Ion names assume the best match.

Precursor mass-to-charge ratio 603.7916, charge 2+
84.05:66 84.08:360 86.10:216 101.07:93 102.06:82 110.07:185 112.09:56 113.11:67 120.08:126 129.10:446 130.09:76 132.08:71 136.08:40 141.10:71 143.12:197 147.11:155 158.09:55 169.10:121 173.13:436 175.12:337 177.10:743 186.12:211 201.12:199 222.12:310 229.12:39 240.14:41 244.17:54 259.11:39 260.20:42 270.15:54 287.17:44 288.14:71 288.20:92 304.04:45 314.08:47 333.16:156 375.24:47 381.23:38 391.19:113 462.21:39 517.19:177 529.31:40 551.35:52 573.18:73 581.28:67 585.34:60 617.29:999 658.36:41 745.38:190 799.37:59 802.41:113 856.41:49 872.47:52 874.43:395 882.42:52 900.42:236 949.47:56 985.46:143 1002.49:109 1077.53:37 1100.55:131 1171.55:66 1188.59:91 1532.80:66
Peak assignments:
147.11	y1
244.17	y2
529.31	y4
658.36	y5
745.38	y6
874.43	y7
1002.49	y8
333.16	b2
462.21	b3
129.10	y1-18
130.09	y1-17
856.41	y7-18
985.46	y8-17
177.10	a1
84.05	imm(E-18)
84.08	imm(K-17)
101.07	imm(Q)
102.06	imm(E)
112.09	imm(R-17)
120.08	imm(F)
Best hit: (cam)-FQESEERPK
Assignment confidence: 80%
Observed mass: 1205.569 Da

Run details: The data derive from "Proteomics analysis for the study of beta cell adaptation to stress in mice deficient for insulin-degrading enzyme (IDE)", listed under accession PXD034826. Biological source: Mus musculus. Islets (~100 per mouse) lysed in RIPA, ethanol-precipitated, reduced/alkylated (TCEP/CAA), trypsin digested; nanoLC on 50 cm C18 column, 180 min gradient, Q Exactive Plus, top-10 data-dependent HCD, triplicate injections. The sample: strain: NOD; material: pancreatic islets. Proteolysis: trypsin. Fragment m/z values are singly charged equivalents where a charge could be assigned, and as recorded otherwise.